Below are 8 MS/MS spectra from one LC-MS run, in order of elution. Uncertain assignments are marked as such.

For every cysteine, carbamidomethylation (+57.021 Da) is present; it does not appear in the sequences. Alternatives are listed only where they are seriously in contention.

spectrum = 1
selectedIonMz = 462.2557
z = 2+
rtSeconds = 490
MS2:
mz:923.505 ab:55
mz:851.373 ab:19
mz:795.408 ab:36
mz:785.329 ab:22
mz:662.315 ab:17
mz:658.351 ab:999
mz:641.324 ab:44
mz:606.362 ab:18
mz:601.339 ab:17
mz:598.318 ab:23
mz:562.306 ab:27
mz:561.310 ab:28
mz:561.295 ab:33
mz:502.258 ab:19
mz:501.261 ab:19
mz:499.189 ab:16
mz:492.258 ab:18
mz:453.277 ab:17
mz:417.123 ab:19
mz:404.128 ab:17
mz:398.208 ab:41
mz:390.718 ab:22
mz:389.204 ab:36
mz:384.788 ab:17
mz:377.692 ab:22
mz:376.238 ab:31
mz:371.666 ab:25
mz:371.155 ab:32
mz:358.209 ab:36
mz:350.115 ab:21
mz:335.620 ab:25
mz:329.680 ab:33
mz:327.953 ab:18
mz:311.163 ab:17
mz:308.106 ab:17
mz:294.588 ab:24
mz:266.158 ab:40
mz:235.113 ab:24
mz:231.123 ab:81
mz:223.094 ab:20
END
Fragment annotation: 266.158 [b2], 329.680 [y6^2], 358.209 [y3-NH3], 371.155 [internal PGES], 389.204 [y7-H2O^2], 398.208 [y7^2], 561.295 [y5], 641.324 [y6-NH3], 658.351 [y6], 795.408 [y7], 923.505 [precursor]
ID: KHPGESLR [90%]
Modifications: none
Matched intensity: 68%
Backbone bonds with an ion: 3 of 7
Residues whose order the peaks leave open: G4-R8

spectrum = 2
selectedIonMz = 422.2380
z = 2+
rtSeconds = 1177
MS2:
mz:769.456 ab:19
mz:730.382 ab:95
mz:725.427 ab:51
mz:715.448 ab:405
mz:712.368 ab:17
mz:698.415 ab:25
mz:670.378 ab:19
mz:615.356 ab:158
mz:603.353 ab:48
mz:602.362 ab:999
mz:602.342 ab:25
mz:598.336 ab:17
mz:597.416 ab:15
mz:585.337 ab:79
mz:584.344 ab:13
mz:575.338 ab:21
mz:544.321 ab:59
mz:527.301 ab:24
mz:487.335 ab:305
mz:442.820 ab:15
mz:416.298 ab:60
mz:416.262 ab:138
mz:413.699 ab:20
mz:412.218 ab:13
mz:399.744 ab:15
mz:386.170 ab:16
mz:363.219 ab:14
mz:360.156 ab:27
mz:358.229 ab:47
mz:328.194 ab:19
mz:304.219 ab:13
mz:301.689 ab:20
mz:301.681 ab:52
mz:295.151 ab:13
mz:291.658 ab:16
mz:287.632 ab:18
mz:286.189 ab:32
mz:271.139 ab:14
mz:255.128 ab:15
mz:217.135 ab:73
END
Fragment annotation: 328.194 [y3-NH3], 416.262 [y4], 527.301 [y5-NH3], 544.321 [y5], 598.336 [y6-NH3], 615.356 [y6], 712.368 [y7-H2O], 730.382 [y7]
ID: LDAQALGR [99%]
Modifications: none
Matched intensity: 17%
Backbone bonds with an ion: 4 of 7
Residues whose order the peaks leave open: A5-R8

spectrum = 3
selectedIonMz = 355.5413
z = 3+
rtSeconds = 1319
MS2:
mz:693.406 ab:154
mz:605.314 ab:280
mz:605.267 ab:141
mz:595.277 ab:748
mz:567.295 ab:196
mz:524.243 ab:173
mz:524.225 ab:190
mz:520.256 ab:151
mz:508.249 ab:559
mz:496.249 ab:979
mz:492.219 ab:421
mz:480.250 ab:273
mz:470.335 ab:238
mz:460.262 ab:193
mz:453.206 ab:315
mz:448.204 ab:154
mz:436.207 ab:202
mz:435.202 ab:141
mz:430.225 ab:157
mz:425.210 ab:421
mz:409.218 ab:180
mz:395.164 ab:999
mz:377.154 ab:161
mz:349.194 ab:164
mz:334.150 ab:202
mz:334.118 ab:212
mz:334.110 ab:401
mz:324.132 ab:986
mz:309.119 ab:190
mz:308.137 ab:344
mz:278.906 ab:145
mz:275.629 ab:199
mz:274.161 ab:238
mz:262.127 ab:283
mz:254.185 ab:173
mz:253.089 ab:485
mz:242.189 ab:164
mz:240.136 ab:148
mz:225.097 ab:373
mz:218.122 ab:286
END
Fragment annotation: 435.202 [b4-H2O], 453.206 [b4], 470.335 [y4], 496.249 [a5], 524.243 [b5], 595.277 [b6]
ID: SIDHAAPILK [90%]
Modifications: none
Matched intensity: 21%
Backbone bonds with an ion: 3 of 9
Residues whose order the peaks leave open: S1-H4, P7-K10

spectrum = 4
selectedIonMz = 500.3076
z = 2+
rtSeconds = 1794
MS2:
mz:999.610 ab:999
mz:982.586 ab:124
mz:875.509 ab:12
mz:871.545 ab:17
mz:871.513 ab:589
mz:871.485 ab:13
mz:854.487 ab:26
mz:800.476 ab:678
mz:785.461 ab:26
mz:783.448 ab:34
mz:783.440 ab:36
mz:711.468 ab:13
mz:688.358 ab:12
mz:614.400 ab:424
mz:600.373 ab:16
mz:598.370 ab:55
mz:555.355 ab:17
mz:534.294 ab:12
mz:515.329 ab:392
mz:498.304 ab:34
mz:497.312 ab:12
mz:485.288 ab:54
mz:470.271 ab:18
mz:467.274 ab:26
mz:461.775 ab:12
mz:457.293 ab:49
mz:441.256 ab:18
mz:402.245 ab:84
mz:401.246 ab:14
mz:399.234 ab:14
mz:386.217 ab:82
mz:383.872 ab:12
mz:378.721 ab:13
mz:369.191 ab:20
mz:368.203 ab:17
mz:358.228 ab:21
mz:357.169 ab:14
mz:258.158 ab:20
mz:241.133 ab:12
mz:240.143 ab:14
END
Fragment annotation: 368.203 [b3-H2O], 369.191 [b3-NH3], 386.217 [b3], 402.245 [y3], 457.293 [a4], 467.274 [b4-H2O], 470.271 [internal AWVL], 485.288 [b4], 498.304 [y4-NH3], 515.329 [y4], 598.370 [b5], 614.400 [y5], 783.448 [y6-NH3], 800.476 [y6], 854.487 [y7-NH3], 871.513 [y7], 999.610 [precursor]
ID: KAWVLLNR [99%]
Modifications: none
Matched intensity: 88%
Backbone bonds with an ion: 5 of 7
Residues whose order the peaks leave open: L6-R8

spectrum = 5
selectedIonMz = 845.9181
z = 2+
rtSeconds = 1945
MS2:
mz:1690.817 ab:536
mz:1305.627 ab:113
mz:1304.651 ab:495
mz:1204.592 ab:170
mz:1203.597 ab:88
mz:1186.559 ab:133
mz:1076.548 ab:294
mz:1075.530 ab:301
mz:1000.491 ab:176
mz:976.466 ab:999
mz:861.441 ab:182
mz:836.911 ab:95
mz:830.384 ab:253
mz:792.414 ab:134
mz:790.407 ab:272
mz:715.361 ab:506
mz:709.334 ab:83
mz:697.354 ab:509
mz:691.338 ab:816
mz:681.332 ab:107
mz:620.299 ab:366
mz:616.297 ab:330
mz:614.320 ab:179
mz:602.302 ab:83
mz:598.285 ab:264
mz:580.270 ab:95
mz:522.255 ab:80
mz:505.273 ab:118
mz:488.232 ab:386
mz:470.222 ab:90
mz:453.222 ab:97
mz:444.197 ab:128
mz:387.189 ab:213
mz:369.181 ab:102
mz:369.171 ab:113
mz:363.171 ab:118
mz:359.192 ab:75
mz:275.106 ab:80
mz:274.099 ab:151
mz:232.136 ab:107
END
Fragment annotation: 274.099 [b3], 359.192 [a4], 369.181 [b4-H2O], 387.189 [b4], 470.222 [b5-H2O], 488.232 [b5], 505.273 [y5], 598.285 [b6-H2O], 602.302 [y12^2], 616.297 [b6], 620.299 [y6], 691.338 [y7], 697.354 [b7-H2O], 715.361 [b7], 790.407 [y8], 830.384 [b8], 836.911 [precursor-H2O^2], 861.441 [y9], 976.466 [y10], 1000.491 [b10], 1075.530 [y11], 1186.559 [b12], 1203.597 [y12], 1304.651 [y13], 1690.817 [precursor]
ID: DASLTQVDAVADTTAGR [99%]
Modifications: none
Matched intensity: 80%
Backbone bonds with an ion: 10 of 16
Residues whose order the peaks leave open: D1-S3, T13-R17

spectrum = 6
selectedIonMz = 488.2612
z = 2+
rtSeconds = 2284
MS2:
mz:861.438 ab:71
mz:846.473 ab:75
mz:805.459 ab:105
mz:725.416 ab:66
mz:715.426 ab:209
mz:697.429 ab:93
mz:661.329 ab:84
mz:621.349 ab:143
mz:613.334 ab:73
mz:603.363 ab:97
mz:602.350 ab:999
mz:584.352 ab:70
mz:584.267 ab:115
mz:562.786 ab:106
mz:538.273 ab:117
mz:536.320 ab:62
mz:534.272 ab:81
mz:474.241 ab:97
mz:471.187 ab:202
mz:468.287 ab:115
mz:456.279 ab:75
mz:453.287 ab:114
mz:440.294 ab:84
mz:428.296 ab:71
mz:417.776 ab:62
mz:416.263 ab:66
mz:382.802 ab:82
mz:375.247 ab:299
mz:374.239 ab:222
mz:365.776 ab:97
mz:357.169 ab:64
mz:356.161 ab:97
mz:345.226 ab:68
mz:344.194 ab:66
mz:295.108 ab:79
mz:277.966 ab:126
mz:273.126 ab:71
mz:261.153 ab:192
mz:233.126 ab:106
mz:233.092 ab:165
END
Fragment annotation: 233.092 [a2], 261.153 [y3], 356.161 [b3-H2O], 374.239 [y4], 471.187 [b4-H2O], 584.267 [b5-H2O], 602.350 [y6], 697.429 [y7-H2O], 715.426 [y7], 846.473 [y8]
ID: EMLDLIGGK [99%]
Modifications: none
Matched intensity: 46%
Backbone bonds with an ion: 5 of 8
Residues whose order the peaks leave open: D4-L5, G7-K9

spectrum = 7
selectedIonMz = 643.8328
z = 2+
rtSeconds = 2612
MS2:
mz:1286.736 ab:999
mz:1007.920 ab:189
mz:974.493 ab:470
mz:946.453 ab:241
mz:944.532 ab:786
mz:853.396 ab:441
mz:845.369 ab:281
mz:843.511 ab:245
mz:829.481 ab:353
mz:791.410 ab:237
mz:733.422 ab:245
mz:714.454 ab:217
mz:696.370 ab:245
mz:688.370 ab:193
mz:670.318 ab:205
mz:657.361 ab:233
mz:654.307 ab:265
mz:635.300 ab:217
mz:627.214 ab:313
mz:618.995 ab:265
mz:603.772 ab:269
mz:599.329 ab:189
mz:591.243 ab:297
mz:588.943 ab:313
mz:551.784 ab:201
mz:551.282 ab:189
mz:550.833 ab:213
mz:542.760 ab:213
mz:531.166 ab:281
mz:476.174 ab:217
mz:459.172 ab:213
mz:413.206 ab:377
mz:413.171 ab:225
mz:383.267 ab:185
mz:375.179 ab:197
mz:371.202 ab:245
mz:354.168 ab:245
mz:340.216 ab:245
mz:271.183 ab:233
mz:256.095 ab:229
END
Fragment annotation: 459.172 [b4], 627.214 [b6-NH3], 714.454 [y6], 853.396 [b8-NH3]
ID: DDIDNALIELR [60%] or anything else [40%]

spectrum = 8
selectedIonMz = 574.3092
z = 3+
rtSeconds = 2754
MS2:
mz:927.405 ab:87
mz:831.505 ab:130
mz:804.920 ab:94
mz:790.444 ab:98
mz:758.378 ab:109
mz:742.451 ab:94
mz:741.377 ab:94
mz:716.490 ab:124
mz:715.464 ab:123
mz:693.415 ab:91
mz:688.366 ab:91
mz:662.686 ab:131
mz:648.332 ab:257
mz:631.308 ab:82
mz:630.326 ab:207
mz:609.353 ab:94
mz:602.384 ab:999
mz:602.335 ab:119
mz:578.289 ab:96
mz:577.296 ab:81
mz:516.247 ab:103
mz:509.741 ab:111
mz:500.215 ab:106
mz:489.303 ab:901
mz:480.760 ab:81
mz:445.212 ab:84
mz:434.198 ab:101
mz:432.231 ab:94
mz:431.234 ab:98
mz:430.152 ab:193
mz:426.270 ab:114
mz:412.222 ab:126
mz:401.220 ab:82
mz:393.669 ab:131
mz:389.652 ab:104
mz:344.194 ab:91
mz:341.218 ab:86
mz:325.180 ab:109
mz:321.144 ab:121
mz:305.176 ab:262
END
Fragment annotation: 305.176 [y3], 412.222 [b4-H2O], 489.303 [y5], 577.296 [b5], 602.384 [y6], 630.326 [b6-H2O], 631.308 [b6-NH3], 648.332 [b6], 688.366 [y14-NH3^2], 715.464 [y7], 758.378 [b8-H2O]
ID: LQSTFAAGDDILALSAK [90%]
Modifications: none
Matched intensity: 51%
Backbone bonds with an ion: 6 of 16
Residues whose order the peaks leave open: L1-F5, A7-D10, A13-L14, S15-K17

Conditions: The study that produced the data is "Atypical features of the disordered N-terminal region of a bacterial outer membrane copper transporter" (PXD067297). Organism of origin: Caulobacter vibrioides NA1000. Sample details: strain: NA1000; medium: PYE. The enzyme used for digestion was trypsin. Measurements were performed with timsTOF Pro as the instrument.